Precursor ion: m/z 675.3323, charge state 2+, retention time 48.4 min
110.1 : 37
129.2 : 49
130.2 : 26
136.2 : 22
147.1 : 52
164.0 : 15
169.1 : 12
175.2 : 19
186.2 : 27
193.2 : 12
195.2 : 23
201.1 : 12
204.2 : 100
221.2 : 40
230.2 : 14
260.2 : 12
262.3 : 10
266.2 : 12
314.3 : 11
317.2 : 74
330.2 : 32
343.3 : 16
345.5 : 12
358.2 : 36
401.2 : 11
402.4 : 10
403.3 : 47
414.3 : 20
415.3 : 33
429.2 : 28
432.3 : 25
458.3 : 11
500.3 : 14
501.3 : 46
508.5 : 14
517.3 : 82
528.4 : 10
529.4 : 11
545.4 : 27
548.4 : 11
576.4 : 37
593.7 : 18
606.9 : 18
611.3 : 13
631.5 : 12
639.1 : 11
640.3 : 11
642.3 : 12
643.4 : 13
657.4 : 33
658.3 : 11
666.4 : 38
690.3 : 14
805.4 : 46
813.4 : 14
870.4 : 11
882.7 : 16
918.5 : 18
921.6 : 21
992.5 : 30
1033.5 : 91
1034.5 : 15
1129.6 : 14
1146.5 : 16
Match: [Delta:H(2)C(2)]-HGHAFNDLDLGK, high, 85%
Modified residues: an acetaldehyde adduct on the N-terminus; Calculated mass: 1348.6524 Da; Mass error: -1.7 ppm; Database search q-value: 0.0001; Measured neutral mass: 1348.650 Da; Order taken from the database: none
Fragment assignments:
110.1 → Imm-H
129.2 → y1-18
136.2 → a1
147.1 → y1
164.0 → b1
186.2 → y2-18
193.2 → a2
204.2 → y2
221.2 → b2
317.2 → y3
330.2 → a3
358.2 → b3
401.2 → a4
403.3 → b7^2
414.3 → y4-18
415.3 → y4-17
429.2 → b4
432.3 → y4
517.3 → b9^2
528.4 → y5-17
545.4 → y5
548.4 → a5
576.4 → b5
643.4 → y6-17
666.4 → parent-18^2
690.3 → b6
805.4 → b7
918.5 → b8
921.6 → y8
992.5 → y9
1033.5 → b9
1034.5 → b9+i
1129.6 → y10
1146.5 → b10

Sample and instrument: Recorded for this sample: organism: Salmonella enterica serovar Typhimurium; material: cells; medium: M9CA medium with glucose. Proteins were proteolysed with trypsin. Note that the instrument was Orbitrap Fusion Lumos. Expect fragment mass errors of up to 0.5 m/z.